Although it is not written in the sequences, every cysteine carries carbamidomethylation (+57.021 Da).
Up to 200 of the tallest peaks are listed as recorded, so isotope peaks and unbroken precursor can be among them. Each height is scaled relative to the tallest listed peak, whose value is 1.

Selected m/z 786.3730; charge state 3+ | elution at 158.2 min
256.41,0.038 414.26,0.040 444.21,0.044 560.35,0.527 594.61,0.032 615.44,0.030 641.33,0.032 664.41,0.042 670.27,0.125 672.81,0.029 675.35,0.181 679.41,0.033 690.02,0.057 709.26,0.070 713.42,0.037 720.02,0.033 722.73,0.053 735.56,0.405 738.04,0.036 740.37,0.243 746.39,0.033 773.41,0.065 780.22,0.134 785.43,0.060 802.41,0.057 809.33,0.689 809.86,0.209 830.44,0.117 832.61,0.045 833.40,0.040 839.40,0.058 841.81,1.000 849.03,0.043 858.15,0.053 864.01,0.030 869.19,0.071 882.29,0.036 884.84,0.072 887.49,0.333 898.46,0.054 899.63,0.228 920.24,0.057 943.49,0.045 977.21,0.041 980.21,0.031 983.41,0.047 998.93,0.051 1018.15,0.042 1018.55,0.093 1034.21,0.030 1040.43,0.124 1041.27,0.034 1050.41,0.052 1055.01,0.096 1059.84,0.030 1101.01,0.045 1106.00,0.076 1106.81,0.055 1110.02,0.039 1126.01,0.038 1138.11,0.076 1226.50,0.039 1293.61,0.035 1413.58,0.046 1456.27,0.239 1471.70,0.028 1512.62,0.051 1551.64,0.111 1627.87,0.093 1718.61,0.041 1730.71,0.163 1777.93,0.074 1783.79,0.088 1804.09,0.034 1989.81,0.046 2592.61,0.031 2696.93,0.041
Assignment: TACMYICPNDLMVLDPNAMK 90%
PTMs: only the fixed ones
Monoisotopic mass: 2356.0394 Da
Protein: Adenylylsulfate reductase, subunit beta (aprB, A0A975BTT8)
Location: 19-38
Organism: Desulfonema magnum
Peak labels:
- 444.21: y8++
- 560.35: y5
- 670.27: b11++
- 675.35: y6
- 735.56: b12++
- 740.37: b6
- 780.22: p-H2O+++
- 809.33: y14++
- 841.81: b14++
- 882.29: b7-H2O
- 887.49: y8
- 899.63: b15++
- 1018.55: y9
- 1040.43: b18++
- 1106.00: b19++
- 1226.50: b10
- 1551.64: b13-H2O
- 1730.71: y15

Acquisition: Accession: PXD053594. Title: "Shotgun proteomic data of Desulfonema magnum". Species sampled: Desulfonema magnum str. Montpellier. Experimental condition: material: cells; medium: 4-hydroxybenzoate; extract: whole-cell lysate, in-solution tryptic digest (shotgun). Protein digestion was performed with trypsin. Run on Bruker Daltonics amaZon series. Fragments were measured at unit resolution, so match them within 0.5 m/z.